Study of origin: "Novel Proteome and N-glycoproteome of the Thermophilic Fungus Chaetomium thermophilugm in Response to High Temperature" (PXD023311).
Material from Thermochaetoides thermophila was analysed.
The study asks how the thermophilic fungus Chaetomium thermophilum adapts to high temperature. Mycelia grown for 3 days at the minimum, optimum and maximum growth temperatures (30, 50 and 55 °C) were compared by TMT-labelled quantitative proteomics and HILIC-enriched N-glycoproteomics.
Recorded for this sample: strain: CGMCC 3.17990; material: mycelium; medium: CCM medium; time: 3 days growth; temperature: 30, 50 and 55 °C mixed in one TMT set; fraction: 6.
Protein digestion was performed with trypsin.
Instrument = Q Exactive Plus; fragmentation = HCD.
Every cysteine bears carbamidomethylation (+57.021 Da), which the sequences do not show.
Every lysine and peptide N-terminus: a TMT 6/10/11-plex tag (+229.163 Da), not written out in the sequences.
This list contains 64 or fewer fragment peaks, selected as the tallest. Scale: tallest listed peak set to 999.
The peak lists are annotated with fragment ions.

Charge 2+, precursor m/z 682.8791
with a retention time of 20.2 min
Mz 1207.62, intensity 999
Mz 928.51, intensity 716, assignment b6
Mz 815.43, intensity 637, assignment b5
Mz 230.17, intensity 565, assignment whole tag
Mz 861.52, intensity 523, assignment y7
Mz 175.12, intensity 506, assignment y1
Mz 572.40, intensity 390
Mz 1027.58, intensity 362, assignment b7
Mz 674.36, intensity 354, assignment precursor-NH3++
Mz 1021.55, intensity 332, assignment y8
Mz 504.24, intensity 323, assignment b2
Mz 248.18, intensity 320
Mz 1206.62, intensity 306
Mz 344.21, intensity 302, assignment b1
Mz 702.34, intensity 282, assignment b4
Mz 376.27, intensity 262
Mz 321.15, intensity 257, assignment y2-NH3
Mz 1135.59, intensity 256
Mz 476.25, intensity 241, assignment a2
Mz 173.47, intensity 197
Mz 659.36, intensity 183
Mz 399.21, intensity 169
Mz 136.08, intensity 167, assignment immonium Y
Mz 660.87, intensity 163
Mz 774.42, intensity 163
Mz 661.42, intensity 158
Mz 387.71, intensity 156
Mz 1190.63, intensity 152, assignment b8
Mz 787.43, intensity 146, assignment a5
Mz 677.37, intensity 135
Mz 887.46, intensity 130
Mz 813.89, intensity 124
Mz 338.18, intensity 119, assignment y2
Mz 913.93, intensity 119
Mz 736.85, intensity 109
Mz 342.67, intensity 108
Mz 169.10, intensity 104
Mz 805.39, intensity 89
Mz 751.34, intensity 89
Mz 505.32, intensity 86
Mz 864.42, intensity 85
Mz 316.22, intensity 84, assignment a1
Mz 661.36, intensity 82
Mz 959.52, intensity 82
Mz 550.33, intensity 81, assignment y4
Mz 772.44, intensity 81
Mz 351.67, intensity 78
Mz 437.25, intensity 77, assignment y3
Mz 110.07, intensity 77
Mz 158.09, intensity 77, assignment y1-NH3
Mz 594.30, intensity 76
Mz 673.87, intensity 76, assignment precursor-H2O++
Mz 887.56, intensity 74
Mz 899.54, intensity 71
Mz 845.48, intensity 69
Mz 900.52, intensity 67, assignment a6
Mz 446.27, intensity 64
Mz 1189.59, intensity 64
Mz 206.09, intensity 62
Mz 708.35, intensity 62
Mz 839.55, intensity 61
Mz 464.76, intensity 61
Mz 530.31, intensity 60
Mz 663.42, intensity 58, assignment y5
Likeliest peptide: NCPTILVYR
Conf.: confident, 99%
Mods: only the fixed ones
Molecular formula: C58[13C]4H102N15[15N]O16S
Calculated monoisotopic mass: 1363.7485 Da
Share of listed intensity explained: 52%
Cleavages seen: 7 of 8
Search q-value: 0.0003
Protein: Phosducin-like protein (CTHT_0014620, G0S1S3)
Taxon: Chaetomium thermophilum
Observed mass: 1363.744 Da
Probable second peptide in the scan: TQAEIDEANSVNVASLR (3+), giving y4 446.27, b3 530.31, b5 772.44, y8 845.48, y9 959.52